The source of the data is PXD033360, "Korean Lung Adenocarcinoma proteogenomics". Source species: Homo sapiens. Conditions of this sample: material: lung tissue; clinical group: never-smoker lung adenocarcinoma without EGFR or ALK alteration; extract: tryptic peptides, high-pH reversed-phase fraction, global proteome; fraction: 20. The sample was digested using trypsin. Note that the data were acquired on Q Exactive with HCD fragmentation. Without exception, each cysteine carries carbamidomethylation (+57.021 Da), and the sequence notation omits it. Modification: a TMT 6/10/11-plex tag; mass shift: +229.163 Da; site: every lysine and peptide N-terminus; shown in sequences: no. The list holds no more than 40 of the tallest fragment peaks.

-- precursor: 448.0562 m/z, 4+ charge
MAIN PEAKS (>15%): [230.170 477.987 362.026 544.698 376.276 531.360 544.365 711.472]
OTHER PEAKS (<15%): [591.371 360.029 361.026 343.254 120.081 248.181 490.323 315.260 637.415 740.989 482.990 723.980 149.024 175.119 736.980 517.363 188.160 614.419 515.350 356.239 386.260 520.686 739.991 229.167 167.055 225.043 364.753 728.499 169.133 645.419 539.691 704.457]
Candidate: IFTLKPVRK - 99%
PTMs: only the fixed ones | Calculated monoisotopic mass: 1788.1958 Da | Error: -0.1 ppm | Cleavages seen: 6 of 8 | Organism: Homo sapiens | Neutral mass: 1788.196 Da
Assigned peaks: 376.28 [y1]; 728.50 [y4]; 364.75 [y4++]; 723.98 [y8++]; 482.99 [y8+++]; 343.25 [b1]; 490.32 [b2]; 591.37 [b3]; 704.46 [b4]; 531.36 [b5++]; 515.35 [y2-NH3]; 614.42 [y3-NH3]; 711.47 [y4-NH3]; 356.24 [y4-NH3++]; 315.26 [a1]; 120.08 [imm F]; 230.17 [intact tag]